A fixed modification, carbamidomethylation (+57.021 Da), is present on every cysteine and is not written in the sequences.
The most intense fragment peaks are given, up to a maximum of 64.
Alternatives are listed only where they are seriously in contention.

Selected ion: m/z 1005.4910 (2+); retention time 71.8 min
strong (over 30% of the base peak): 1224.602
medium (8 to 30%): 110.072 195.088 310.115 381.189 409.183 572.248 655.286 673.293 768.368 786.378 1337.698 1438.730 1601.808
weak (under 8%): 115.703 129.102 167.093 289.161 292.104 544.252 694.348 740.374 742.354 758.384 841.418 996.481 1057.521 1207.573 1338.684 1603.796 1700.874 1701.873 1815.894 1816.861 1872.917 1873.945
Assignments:
m/z 110.072: H immonium
m/z 167.093: a2
m/z 195.088: b2
m/z 289.161: y2
m/z 292.104: b3-H2O
m/z 310.115: b3
m/z 381.189: a4
m/z 409.183: b4
m/z 544.252: a5
m/z 572.248: b5
m/z 655.286: b6-H2O
m/z 673.293: b6
m/z 694.348: y5
m/z 758.384: a7
m/z 768.368: b7-H2O
m/z 786.378: b7
m/z 841.418: y6
m/z 996.481: p-H2O^2
m/z 1207.573: y11-NH3
m/z 1224.602: y11
m/z 1337.698: y12
m/z 1438.730: y13
m/z 1601.808: y14
m/z 1700.874: y15
m/z 1815.894: y16
m/z 1872.917: y17
Shortlist:
* HGDVYTIPAGSAFYLENR | 0.99
Modifications: none; Formula: C91H132N24O28; Mass error: +1.6 ppm; Matched intensity: 90%; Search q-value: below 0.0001; Species: Solanum lycopersicum; Order not fixed by the main ion series: P8-A12, Y14-E16, N17-R18

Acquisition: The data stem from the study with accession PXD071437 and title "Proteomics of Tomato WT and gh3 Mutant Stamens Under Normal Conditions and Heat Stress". The sample was prepared from Solanum lycopersicum. Recorded for this sample: strain: Micro-Tom; material: stamens from 10 mm floral buds. The enzyme used for digestion was trypsin. Tandem mass spectra were obtained on Q Exactive.